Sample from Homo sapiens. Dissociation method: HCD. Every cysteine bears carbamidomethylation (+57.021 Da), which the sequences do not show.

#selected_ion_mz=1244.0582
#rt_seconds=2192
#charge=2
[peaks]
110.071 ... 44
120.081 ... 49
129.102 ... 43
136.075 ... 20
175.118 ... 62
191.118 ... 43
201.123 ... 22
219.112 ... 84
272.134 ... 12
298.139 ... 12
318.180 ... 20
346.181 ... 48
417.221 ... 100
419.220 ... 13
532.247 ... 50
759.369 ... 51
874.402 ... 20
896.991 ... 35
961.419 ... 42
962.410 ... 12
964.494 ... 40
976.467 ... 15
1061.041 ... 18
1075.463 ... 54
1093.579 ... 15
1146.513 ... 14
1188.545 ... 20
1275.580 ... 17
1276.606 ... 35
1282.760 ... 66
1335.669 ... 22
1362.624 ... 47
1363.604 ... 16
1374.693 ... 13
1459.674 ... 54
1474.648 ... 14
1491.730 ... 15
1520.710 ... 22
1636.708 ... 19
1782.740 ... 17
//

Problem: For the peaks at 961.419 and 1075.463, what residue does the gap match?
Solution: Subtraction gives 114.044, which matches the residue mass of asparagine (N) (114.043).

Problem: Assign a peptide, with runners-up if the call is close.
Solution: AFVTDGNFDSASSLNSDNLDAGNR
Confidence: 0.99

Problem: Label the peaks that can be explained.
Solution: 417.221 [y4], 219.112 [b2], 175.118 [y1], 1075.463 [y10], 759.369 [y7], 532.247 [y5], 120.081 [Imm-F], 346.181 [y3], 1362.624 [y13], 191.118 [a2], 961.419 [y9], 201.123 [int. VT], 1520.710 [y15], 318.180 [b3], 874.402 [y8], 1188.545 [y11], 1275.580 [y12], 272.134 [y2-NH3]

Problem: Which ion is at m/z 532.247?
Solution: The peak at m/z 532.247 is the ion y5, which here means the last 5 residues (DAGNR), charge 1+.

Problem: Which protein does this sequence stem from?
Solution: tRNA (guanine(27)-N(2))-dimethyltransferase (TRMT1L, Q7Z2T5), residues 95 to 118.